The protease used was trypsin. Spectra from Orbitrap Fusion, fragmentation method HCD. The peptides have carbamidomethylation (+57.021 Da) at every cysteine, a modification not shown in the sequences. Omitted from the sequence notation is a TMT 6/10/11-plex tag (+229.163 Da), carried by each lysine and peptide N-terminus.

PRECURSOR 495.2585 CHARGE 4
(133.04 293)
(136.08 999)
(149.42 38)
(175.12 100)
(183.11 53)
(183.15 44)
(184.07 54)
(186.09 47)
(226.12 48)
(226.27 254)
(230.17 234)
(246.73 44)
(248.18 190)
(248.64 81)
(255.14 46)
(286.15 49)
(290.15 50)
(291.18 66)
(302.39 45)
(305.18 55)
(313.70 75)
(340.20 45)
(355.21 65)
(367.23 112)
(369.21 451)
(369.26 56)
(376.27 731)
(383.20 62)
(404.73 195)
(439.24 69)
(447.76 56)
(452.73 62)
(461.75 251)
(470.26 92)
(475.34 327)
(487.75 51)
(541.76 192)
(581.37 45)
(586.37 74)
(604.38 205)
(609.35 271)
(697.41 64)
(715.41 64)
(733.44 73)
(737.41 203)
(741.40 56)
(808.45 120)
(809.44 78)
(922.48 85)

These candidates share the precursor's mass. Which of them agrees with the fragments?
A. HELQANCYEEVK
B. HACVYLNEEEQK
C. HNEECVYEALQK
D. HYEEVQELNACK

A, sequence HELQANCYEEVK. Matched b and y ions by option: 15 for A, 2 for B, 2 for C and 2 for D.

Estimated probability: 0.99
Peak assignments:
m/z 376.27: y1
m/z 475.34: y2
m/z 604.38: y3
m/z 733.44: y4
m/z 367.23: b1
m/z 248.64: b2^2+
m/z 609.35: b3
m/z 305.18: b3^2+
m/z 737.41: b4
m/z 369.21: b4^2+
m/z 808.45: b5
m/z 404.73: b5^2+
m/z 922.48: b6
m/z 461.75: b6^2+
m/z 541.76: b7^2+
m/z 586.37: y3-H2O
m/z 715.41: y4-H2O
m/z 581.37: a3
m/z 186.09: internal AN
m/z 133.04: imm. C(cam)
m/z 136.08: imm. Y
m/z 230.17: tag ion